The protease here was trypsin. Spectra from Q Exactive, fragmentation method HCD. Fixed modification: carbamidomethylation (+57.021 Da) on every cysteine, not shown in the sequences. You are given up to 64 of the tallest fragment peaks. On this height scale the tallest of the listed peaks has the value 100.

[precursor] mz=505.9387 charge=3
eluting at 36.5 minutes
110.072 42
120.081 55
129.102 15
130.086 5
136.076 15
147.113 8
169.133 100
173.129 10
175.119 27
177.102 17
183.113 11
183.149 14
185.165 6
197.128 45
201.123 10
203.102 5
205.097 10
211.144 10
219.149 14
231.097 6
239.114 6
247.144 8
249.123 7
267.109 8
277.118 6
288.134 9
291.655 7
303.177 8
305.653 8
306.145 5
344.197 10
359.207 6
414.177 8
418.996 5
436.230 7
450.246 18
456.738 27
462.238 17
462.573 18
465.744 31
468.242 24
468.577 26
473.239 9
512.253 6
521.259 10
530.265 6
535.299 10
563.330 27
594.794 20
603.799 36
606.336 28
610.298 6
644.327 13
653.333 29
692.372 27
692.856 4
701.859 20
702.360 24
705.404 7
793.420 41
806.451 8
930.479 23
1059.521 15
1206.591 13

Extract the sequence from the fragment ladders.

The neutral mass calculated from the precursor m/z 505.9387 and charge 3+ is 1514.794 Da.

The y ions, taken from the C-terminus, build up from water plus a proton (19.018):
y1 175.119: +156.101 = R
y2 303.177: +128.058 = Q
y3 450.246: +147.069 = F
y4 563.330: +113.084 = L/I
y5 692.372: +129.042 = E
y6 793.420: +101.048 = T
y7 930.479: +137.059 = H
y8 1059.521: +129.042 = E
y9 1206.591: +147.070 = F
What remains between the final y ion and the whole peptide (MH+)? 309.21 = residues left unassigned

That gives (309.21 Da)FEHTELFQR; these steps do not settle the rest. L is written for L/I.

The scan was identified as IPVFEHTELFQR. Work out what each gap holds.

309.21 = IPV (calculated 309.205)
Total: 1514.788 Da calculated, 1514.794 Da from the precursor.

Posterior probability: 0.99
Explained peaks: 110.072 [imm(H)] | 120.081 [imm(F)] | 169.133 [internal-PV-CO] | 175.119 [y1] | 183.149 [a2] | 197.128 [internal-PV] | 203.102 [internal-TE-CO] | 211.144 [b2] | 219.149 [internal-VF-CO] | 231.097 [internal-TE] | 239.114 [internal-HT] | 247.144 [internal-VF] | 249.123 [internal-FE-CO] | 267.109 [internal-EH] | 277.118 [internal-FE] | 303.177 [y2] | 344.197 [internal-PVF] | 414.177 [internal-FEH] | 450.246 [y3] | 456.738 [y7-H2O 2+] | 465.744 [y7 2+] | 468.242 [y11 3+] | 468.577 [y11 3+ 13C] | 473.239 [internal-PVFE] | 521.259 [y8-H2O 2+] | 530.265 [y8 2+] | 563.330 [y4] | 594.794 [y9-H2O 2+] | 603.799 [y9 2+] | 610.298 [internal-PVFEH] | 644.327 [y10-H2O 2+] | 653.333 [y10 2+] | 692.372 [y5] | 692.856 [y11-H2O 2+] | 701.859 [y11 2+] | 702.360 [y11 2+ 13C] | 793.420 [y6] | 930.479 [y7] | 1059.521 [y8] | 1206.591 [y9]
Probable co-eluting peptide: GFTVAVFNR, 2+, precursor 505.78. Ions: 205.097 [b2] | 306.145 [b3] | 436.230 [y3] | 535.299 [y4] | 606.336 [y5] | 705.404 [y6] | 806.451 [y7]